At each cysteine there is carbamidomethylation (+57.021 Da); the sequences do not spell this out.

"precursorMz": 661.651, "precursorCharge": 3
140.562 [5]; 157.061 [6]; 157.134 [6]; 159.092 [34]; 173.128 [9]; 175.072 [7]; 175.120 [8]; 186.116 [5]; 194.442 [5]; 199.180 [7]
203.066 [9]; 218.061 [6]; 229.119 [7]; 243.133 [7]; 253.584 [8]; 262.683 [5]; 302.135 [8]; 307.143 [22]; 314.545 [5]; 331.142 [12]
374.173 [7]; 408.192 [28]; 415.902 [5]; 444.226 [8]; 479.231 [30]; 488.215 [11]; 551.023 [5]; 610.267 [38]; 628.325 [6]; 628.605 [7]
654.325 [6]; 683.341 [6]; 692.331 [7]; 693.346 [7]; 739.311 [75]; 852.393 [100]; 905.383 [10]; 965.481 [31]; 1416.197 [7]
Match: SDVWSLGCIILEMATCK 99%
PTMs: only the fixed ones; Chemical formula: C85H139N21O27S3; Theoretical neutral mass: 1981.9311 Da; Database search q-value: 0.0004; Protein: Serine/threonine kinase-like domain-containing protein STKLD1 (NEMVEDRAFT_v1g204287, A7RZ36); Organism: Nematostella vectensis; Neutral mass: 1981.931 Da; Stretches of unproven order: S1-D2, S5-C8, C16-K17
Fragment matches: 307.143 = y2; 408.192 = y3; 479.231 = y4; 610.267 = y5; 739.311 = y6; 852.393 = y7; 965.481 = y8; 203.066 = b2; 302.135 = b3; 488.215 = b4; 905.383 = b8; 175.072 = a2; 218.061 = int. GC; 243.133 = int. LE; 331.142 = int. LGC; 374.173 = int. LEM; 444.226 = int. WSLG; 159.092 = immonium W

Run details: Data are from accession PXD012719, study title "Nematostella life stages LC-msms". Sample source (organism): Nematostella vectensis. Proteins were subjected to digestion with trypsin. Instrument: Q Exactive. The peak lists were processed by MaxQuant, which moves fragments of known charge to their 1+ m/z.